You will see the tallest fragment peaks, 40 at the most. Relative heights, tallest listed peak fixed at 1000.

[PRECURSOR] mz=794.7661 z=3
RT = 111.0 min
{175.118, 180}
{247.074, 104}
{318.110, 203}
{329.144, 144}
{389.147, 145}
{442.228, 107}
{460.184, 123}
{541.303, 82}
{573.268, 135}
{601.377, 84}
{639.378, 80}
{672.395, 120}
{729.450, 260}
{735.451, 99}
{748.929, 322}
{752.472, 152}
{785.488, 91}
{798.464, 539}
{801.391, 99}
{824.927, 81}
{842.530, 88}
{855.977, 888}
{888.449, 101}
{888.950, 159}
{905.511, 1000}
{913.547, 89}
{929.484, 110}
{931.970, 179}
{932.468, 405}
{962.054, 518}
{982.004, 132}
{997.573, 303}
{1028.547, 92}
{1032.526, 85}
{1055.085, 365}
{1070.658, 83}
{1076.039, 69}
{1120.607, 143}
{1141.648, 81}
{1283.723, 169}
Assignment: AAMDALVDVGRPSSVQLAVLVDR
Confidence: near certain
Modified residues: none
Molecular formula: C102H176N30O33S
Mass error: +1.2 ppm
Protein match: Bifunctional protein PyrR (pyrR, A0ABM5LW33)
Location: 116-138
Neutral mass: 2381.276 Da
Stretches of unproven order: G10-R11, P12-V15, A18-D22
Ion assignments: y17++ 905.511 | y16++ 855.977 | y15++ 798.464 | y18++ 962.054 | y20++ 1055.085 | y14++ 748.929 | y19++ 997.573 | AMD internal 318.110 | y1+ 175.118 | y12+ 1283.723 | b4+ 389.147 | y21++ 1120.607 | b6+ 573.268 | b5+ 460.184 | y6+ 672.395 | MD internal 247.074 | y7+ 785.488 | y8+ 913.547

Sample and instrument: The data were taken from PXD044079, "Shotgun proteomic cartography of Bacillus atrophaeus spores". The origin of the sample is Bacillus atrophaeus ATCC 9372. Recorded for this sample: strain: ATCC 9372; material: spores; extract: SDS-PAGE single band, trypsin digest. The protease here was trypsin. The mass spectrometer used for acquisition was Q Exactive HF.